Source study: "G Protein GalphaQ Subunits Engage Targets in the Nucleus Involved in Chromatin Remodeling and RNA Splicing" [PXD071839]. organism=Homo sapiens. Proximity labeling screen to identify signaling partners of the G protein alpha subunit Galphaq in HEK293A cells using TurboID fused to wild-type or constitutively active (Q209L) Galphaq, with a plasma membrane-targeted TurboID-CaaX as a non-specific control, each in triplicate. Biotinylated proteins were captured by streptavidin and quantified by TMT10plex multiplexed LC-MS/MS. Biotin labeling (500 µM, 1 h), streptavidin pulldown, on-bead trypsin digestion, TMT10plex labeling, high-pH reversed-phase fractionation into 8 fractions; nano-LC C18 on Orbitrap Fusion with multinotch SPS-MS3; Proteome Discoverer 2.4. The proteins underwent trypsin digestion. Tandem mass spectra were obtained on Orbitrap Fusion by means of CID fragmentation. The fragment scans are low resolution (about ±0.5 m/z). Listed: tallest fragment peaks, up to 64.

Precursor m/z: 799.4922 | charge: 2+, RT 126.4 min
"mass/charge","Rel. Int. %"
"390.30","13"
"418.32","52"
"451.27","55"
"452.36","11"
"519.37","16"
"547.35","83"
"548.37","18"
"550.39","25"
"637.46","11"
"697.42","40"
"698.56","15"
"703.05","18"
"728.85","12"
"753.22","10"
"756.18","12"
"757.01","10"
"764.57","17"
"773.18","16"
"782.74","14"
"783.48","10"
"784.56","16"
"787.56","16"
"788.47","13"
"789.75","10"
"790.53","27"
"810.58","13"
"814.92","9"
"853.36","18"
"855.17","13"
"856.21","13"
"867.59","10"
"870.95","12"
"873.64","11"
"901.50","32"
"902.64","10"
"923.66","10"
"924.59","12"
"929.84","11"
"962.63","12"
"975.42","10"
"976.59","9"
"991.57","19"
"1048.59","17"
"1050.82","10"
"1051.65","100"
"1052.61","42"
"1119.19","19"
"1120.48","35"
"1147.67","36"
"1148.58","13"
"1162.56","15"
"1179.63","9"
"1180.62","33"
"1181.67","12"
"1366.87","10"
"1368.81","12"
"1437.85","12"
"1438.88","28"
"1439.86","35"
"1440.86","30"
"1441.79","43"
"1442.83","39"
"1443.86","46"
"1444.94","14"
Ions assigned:
- 390.30: a1
- 418.32: b1
- 451.27: y1
- 452.36: y1 13C
- 519.37: a2
- 547.35: b2
- 548.37: b2 13C
- 550.39: y2
- 697.42: y3
- 698.56: y3 13C
- 790.53: prec-H2O++
- 810.58: y4
- 867.59: y5
- 901.50: b6
- 902.64: b6 13C
- 1048.59: b7
- 1051.65: y7
- 1052.61: y7 13C
- 1147.67: b8
- 1148.58: b8 13C
- 1180.62: y8
- 1181.67: y8 13C
Candidates, best first:
#1 (tmtpro)-LEPSGIFVK(tmtpro) [99%]
Modified residues: a TMTpro tag on the N-terminus and a TMTpro tag on K9
Calculated mass: 1596.9736 Da
Precursor error: -2.4 ppm
Backbone bonds with an ion: 7 of 8
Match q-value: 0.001
Source protein: Multiple PDZ domain protein (MPDZ, O75970)
Position in protein: 400-408
Protein's organism: Homo sapiens